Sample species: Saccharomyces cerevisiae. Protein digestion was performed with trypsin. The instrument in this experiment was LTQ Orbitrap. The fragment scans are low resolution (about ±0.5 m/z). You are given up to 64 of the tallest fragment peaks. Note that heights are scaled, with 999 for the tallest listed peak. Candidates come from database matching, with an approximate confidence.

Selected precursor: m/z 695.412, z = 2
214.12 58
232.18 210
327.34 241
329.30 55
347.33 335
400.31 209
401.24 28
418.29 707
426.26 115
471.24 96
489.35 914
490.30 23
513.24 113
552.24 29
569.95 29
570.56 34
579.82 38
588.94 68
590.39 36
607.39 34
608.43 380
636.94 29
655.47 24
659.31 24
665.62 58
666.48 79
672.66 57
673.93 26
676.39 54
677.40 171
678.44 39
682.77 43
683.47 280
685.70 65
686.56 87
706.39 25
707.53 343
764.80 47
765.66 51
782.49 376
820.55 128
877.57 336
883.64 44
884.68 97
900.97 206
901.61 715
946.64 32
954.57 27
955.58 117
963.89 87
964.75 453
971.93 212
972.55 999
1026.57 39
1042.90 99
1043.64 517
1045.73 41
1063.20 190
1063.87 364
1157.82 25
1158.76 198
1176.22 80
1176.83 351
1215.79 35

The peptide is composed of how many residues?
It contains 14 residues.

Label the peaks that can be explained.
964.75 y10, 608.43 y6, 782.49 b8, 1063.87 y11, 1176.83 y12, 707.53 y7, 877.57 y9, 683.47 b7, 327.34 b3, 1158.76 y12-H2O, 820.55 y8, 426.26 b4, 513.24 b5, 686.56 prec-H2O++, 666.48 b7-NH3, 588.94 y12++, 665.62 b7-H2O, 214.12 b2, 765.66 b8-NH3, 1045.73 y11-H2O, 590.39 y6-H2O, 570.56 b6, 946.64 y10-H2O, 552.24 b6-H2O, 655.47 a7

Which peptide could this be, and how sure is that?
NVIVSGIVLAADGR(+6) (99%)

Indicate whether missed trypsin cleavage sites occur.
No site was missed.

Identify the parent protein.
Isoleucine--tRNA ligase, cytoplasmic (ILS1, P09436), residues 588 to 601.